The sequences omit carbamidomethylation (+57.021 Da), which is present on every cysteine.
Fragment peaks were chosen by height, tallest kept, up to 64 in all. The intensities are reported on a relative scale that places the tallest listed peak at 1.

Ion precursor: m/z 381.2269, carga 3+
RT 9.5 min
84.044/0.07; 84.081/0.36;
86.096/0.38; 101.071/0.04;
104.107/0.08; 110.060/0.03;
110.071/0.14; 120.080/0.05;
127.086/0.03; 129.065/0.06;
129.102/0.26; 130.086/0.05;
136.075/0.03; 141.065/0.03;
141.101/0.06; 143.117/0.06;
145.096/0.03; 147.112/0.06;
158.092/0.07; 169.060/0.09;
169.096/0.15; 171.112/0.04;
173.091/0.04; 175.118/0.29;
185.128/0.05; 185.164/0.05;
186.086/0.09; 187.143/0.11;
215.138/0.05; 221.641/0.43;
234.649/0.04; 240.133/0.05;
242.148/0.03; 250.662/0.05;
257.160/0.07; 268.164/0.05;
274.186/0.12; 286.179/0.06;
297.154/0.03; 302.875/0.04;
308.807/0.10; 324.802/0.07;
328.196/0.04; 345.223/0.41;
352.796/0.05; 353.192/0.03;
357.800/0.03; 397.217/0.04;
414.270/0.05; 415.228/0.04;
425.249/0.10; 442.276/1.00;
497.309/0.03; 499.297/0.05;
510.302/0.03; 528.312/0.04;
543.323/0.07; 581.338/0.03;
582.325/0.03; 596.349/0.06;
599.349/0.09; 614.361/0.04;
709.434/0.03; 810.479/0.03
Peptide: GQKTLATPAVR
Est. probability: 99%
Formula: C49H88N16O15; Theoretical neutral mass: 1140.6615 Da; Precursor error: -2.3 ppm; Bonds covered: 8 of 10; Protein match: Lipoamide acyltransferase component of branched-chain alpha-keto acid dehydrogenase complex, mitochondrial (Dbt, P53395); Organism: Mus musculus; Stretches of unproven order: G1-Q2, K3-T4
Ions assigned:
Imm-Q-NH3	84.04
Imm-K-NH3	84.08
Imm-L/I	86.10
Imm-Q	101.07
int. PA-CO	141.10
int. AV-CO	143.12
int. AT-CO	145.10
a2	158.09
b2-NH3	169.06
int. PA	169.10
int. AV	171.11
int. AT	173.09
y1	175.12
int. LA	185.13
b2	186.09
int. TL-CO	187.14
int. TL	215.14
y4++	221.64
y2-NH3	257.16
int. PAV	268.16
y2	274.19
b3-NH3	297.15
y3-NH3	328.20
y3	345.22
b4-H2O	397.22
int. KTLA	414.27
b4	415.23
y4-NH3	425.25
y4	442.28
b5-H2O	510.30
b5	528.31
y5	543.32
b6-H2O	581.34
b6-NH3	582.33
y6-H2O	596.35
b6	599.35
y6	614.36
y7-H2O	709.43
y8-H2O	810.48

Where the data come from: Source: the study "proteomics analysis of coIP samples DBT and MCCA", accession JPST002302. Species sampled: Mus musculus. Experimental condition: genotype: wild type; treatment: anti-DBT antibody pull-down. Protein digestion was performed with trypsin. Fragmentation was carried out by HCD, with Q Exactive as the instrument.